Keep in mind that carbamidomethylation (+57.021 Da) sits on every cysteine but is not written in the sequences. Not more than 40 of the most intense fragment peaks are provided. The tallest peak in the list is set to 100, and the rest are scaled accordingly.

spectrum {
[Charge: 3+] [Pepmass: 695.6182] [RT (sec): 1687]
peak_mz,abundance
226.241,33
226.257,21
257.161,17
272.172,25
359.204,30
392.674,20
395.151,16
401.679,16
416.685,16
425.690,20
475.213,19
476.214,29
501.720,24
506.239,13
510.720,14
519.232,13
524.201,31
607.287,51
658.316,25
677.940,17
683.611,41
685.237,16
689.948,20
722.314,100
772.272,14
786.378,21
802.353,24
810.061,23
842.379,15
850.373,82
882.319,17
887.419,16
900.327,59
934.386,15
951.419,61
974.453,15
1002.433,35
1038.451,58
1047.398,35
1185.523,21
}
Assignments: 722.314: y(6), 850.373: y(7), 951.419: y(8), 900.327: b(7), 1038.451: y(9), 607.287: y(5), 1047.398: b(8), 524.201: b(8)++, 359.204: y(3), 476.214: y(8)++, 272.172: y(2), 658.316: y(6)-CH4SO, 802.353: b(7)-H3PO4, 786.378: y(7)-CH4SO, 1185.523: y(10), 425.690: y(7)++, 689.948: parent-NH3+++, 475.213: b(8)-H3PO4++, 882.319: b(7)-H2O, 257.161: b(2), 401.679: b(7)-H3PO4++, 887.419: y(8)-CH4SO, 416.685: y(7)-H2O++, 685.237: b(5), 974.453: y(9)-CH4SO, 934.386: y(8)-NH3, 772.272: b(6), 510.720: y(9)-H2O++, 506.239: y(4)
Sequence: KQS(+79.97)NM(+15.99)SQFSTQDTM(+15.99)SPR
Estimated probability: 0.98
Runners-up: none close
Mods: phosphorylation on S3, oxidation on M5 and oxidation on M14
Molecular formula: C79H130N25O35PS2
Monoisotopic mass: 2083.8340 Da
Precursor error: -0.6 ppm
Explained intensity: 77%
Bonds covered: 12 of 16
Protein match: Probable phospholipid-transporting ATPase 4 (ALA4, Q9LNQ4)

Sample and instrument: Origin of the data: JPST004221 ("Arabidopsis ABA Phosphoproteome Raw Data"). The sample comes from Arabidopsis thaliana. The sample: strain: Col-0; genotype: wild type; material: root; treatment: abscisic acid (ABA); dose: 50 µM; time: 0 min; extract: phosphopeptide enrichment (HAMMOC). Digest: trypsin. The instrument in this experiment was Q Exactive; ions were fragmented by HCD.